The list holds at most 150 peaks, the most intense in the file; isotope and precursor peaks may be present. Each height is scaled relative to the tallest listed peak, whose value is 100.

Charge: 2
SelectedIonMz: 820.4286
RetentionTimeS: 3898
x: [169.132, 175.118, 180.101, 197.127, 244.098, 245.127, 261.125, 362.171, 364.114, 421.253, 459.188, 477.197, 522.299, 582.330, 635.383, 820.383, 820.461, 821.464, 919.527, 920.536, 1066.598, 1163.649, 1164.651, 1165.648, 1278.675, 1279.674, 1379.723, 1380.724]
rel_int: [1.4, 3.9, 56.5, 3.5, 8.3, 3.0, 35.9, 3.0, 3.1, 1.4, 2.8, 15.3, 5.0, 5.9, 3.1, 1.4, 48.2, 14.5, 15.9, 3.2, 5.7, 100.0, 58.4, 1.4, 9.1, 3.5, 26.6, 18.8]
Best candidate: LM(+15.99)TDPFVGQLTFVR
Confidence: confident, 99%
Not ruled out: none close
Calculated monoisotopic mass: 1638.8440 Da; Backbone bonds with an ion: 9 of 13; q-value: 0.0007; Neutral mass: 1638.843 Da; Stretches of unproven order: L1-M2, V7-Q9, F12-V13
What each peak is: 175.118 y1, 197.127 b2-CH4SO, 245.127 internal PF, 261.125 b2, 362.171 b3, 364.114 internal M(+15.99)TD, 421.253 y3, 459.188 b4-H2O, 477.197 b4, 522.299 y4, 582.330 y10^2+, 635.383 y5, 919.527 y8, 920.536 y8 13C, 1066.598 y9, 1163.649 y10, 1164.651 y10 13C, 1165.648 y10 13C2, 1278.675 y11, 1279.674 y11 13C, 1379.723 y12, 1380.724 y12 13C

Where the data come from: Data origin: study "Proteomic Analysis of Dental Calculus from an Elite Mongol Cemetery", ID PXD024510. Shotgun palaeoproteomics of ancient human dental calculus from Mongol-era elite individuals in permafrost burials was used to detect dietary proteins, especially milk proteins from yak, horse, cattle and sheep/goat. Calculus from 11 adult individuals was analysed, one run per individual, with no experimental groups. The sample: organism: Homo sapiens; material: dental calculus (archaeological); extract: SP3 protein extraction, trypsin digest. The proteins were cleaved with trypsin.